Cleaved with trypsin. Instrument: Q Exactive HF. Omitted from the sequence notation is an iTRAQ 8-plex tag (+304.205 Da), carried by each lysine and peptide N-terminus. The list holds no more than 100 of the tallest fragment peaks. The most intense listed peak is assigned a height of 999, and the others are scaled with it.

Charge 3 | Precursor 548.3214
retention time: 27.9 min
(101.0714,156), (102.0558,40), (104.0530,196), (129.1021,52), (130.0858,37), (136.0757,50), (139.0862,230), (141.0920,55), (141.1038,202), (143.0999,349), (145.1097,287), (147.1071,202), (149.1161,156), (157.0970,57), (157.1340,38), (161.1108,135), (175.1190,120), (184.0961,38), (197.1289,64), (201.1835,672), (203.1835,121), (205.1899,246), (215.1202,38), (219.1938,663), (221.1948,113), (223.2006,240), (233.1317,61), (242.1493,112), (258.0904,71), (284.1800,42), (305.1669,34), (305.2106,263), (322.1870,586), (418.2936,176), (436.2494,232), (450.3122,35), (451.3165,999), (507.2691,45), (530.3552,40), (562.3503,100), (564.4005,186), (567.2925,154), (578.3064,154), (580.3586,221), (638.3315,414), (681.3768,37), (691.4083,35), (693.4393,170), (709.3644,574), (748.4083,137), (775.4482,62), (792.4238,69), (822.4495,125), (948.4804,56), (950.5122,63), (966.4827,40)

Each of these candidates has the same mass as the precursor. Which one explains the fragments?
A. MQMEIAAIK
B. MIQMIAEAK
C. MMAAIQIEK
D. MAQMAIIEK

C, which is MMAAIQIEK.

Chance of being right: 99%
Assignments:
y1+ 451.3165
b4+ 709.3644
b3+ 638.3315
tag ion 305.2106
b1+ 436.2494
y2+ 580.3586
M immonium 104.0530
y3+ 693.4393
Q immonium 101.0714
b2+ 567.2925
b5+ 822.4495
y2-H2O+ 562.3503
b6+ 950.5122
E immonium 102.0558